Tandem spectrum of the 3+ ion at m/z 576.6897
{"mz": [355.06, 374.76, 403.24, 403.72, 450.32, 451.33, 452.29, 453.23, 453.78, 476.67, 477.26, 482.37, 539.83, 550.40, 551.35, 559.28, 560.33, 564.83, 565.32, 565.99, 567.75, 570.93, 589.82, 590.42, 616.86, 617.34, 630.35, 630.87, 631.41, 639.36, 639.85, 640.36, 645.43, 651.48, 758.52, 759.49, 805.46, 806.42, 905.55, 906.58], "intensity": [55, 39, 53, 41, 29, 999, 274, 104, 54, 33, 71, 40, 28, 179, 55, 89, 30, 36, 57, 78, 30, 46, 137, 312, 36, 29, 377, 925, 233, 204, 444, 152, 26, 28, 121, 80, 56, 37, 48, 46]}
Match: [TMTpro]-GLLGLFGDTVK[TMTpro], 99%
Modified residues: a TMTpro tag on the N-terminus and a TMTpro tag on K11
Calculated monoisotopic mass: 1727.0479 Da
Precursor mass error: -0.3 ppm
Bonds covered: 6 of 10
Protein: non-specific serine/threonine protein kinase (KY5_2093, A0A291Q5U8)
Organism: Streptomyces formicae
Neutral mass: 1727.047 Da
Order not fixed by the main ion series: G1-G4, G7-D8
Peak labels: 451.33 y1; 452.29 y1 iso1; 550.40 y2; 551.35 y2 iso1; 589.82 b9^2; 630.35 b10-H2O^2; 639.85 b10^2; 645.43 b4; 651.48 y3; 758.52 b5; 905.55 b6

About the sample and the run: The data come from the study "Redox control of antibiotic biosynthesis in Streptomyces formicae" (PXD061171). Derived from Streptomyces formicae. Sample conditions: material: whole-cell biomass; medium: SFM agar; time: 5 days growth. Proteins were cut into peptides with trypsin. The fragmentation method was CID, and the measurements were made on Orbitrap Eclipse. Fragment m/z values are accurate only to about 0.5.